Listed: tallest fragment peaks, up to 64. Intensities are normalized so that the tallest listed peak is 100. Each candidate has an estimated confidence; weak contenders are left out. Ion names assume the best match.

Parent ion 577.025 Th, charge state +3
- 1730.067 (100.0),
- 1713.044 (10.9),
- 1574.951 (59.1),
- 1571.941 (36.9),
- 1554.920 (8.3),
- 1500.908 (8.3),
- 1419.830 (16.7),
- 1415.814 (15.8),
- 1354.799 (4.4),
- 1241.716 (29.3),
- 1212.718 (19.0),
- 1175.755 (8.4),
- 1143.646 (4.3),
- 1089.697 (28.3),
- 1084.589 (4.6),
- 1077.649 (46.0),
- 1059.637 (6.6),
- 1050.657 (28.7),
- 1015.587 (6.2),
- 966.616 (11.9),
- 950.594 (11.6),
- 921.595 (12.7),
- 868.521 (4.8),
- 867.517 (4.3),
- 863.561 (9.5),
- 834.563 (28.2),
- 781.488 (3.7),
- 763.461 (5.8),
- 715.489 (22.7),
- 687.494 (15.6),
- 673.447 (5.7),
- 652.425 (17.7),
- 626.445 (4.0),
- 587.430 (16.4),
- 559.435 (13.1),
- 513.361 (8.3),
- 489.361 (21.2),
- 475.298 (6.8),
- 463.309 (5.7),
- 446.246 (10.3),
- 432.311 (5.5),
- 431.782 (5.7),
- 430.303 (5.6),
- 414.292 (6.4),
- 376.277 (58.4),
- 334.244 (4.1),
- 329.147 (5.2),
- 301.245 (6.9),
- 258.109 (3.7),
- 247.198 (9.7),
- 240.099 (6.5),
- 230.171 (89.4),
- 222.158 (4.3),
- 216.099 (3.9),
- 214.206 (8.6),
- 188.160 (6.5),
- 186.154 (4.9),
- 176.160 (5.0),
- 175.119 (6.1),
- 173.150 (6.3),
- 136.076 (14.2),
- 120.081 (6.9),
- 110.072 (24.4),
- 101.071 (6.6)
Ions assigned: 376.28 [y1 +K(tmt)] | 489.36 [y2 +I] | 652.43 [y3 +Y] | 867.52 [y5 +SQ] | 587.43 [b1 +(tmt)-K(tmt)] | 715.49 [b2 +Q] | 431.78 [b3²⁺ +F] | 475.30 [b4²⁺ +S] | 1077.65 [b5 +Q] | 763.46 [y4-NH3] | 1059.64 [b5-H2O] | 559.44 [a1] | 687.49 [a2] | 834.56 [a3] | 101.07 [imm(Q)] | 120.08 [imm(F)] | 136.08 [imm(Y)] | 230.17 [whole tag] | 868.52 [y5 M+1]
Possible sequences:
- (tmt)-K(tmt)QFSQYIK(tmt) (prob. 99%)
Modifications: a TMT 6/10/11-plex tag on the N-terminus, a TMT 6/10/11-plex tag on K1 and a TMT 6/10/11-plex tag on K8; Chemical formula: C73[13C]12H136N15[15N]3O19; Explained intensity: 40%; Backbone bonds with an ion: 7 of 7; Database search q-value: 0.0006; Protein match: Large ribosomal subunit protein uL18 (RPL5, P46777); Position in protein: 221-228; Taxon: Homo sapiens; Observed mass: 1728.053 Da

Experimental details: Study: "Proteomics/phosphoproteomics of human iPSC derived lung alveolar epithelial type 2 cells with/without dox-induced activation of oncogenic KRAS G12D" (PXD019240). This sample is of Homo sapiens origin. Experimental condition: strain: iPSC line with NKX2-1 GFP and SFTPC tdTomato reporters; material: iPSC-derived alveolar epithelial type 2 cells; genotype: doxycycline-inducible KRAS G12D in AAVS1; extract: whole proteome; tmt mix: doxycycline vs vehicle. Proteins were digested with trypsin. Acquisition was done on Q Exactive HF-X. Multiply charged fragments may be listed at their singly charged m/z, since the data were charge-deconvoluted.